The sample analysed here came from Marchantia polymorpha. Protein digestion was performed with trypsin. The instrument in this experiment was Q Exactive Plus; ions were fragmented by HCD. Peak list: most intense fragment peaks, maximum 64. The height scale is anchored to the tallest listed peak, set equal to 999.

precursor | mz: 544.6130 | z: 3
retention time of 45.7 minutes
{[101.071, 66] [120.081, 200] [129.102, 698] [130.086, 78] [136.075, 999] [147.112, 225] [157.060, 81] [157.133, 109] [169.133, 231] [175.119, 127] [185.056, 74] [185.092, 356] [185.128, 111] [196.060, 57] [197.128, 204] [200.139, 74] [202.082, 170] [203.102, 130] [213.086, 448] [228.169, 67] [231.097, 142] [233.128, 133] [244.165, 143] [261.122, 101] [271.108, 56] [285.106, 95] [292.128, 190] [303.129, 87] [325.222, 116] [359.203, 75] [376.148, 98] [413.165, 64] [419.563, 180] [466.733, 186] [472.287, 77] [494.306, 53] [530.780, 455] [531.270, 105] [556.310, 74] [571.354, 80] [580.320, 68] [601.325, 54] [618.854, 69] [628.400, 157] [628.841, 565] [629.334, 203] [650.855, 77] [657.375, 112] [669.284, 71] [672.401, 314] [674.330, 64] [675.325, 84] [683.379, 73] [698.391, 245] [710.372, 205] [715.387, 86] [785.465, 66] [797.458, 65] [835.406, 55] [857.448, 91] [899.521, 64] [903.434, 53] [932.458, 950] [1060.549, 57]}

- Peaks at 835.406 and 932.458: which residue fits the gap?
  The peaks are 97.052 apart, matching proline (P) with residue mass 97.053.

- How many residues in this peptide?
  The peptide is 15 residues long.

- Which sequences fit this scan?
  DPYPVKPGSC[Carbamidomethyl]GTVVR
Confidence: confident, 99%
Alternative assignments: n/a

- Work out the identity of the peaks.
  * 136.075 = Y immonium
* 169.133 = internal PV-CO
* 175.119 = y1
* 185.092 = a2
* 197.128 = internal PV
* 213.086 = b2
* 228.169 = internal VK
* 233.128 = internal PY-CO
* 261.122 = internal PY
* 325.222 = internal PVK
* 376.148 = b3
* 419.563 = y12^3
* 466.733 = y9^2
* 530.780 = y10^2
* 580.320 = y11^2
* 628.841 = y12^2
* 674.330 = y6-NH3
* 710.372 = y13^2
* 835.406 = y8
* 932.458 = y9
* 1060.549 = y10